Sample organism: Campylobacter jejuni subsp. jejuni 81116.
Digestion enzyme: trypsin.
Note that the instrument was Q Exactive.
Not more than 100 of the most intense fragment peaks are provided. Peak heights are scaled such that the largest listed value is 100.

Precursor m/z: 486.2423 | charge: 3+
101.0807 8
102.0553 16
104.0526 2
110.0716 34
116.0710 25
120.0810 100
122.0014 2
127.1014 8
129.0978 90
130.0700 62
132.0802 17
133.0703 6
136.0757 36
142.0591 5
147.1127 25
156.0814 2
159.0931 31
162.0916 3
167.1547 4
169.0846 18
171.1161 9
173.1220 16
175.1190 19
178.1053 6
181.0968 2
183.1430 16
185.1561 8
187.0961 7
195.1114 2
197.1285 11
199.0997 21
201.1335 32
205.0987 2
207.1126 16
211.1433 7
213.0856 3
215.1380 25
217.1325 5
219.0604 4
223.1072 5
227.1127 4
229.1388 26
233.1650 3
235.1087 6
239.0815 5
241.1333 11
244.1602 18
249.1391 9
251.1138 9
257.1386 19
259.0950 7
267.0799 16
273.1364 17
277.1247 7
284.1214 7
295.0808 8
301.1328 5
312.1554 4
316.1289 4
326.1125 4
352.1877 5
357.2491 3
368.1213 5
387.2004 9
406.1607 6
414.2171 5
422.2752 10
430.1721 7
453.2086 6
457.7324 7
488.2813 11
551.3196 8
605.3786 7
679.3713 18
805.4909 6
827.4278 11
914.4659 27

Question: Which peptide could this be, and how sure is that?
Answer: NWEISFEEFKK (very high)

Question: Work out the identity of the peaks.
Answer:
102.0553  imm E
120.0810  imm F
147.1127  y1
159.0931  imm W
273.1364  a2
301.1328  b2
406.1607  int. FEE
414.2171  y6²⁺
422.2752  y3
430.1721  b3
457.7324  y7²⁺
551.3196  y4
827.4278  y6
914.4659  y7

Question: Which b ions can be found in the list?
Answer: b2 and b3.

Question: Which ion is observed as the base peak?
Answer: mz=120.0810; ion=imm F; description=the immonium ion of phenylalanine

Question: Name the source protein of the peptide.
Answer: Periplasmic nitrate reductase (napA, A8FLJ3), residues 358 to 368.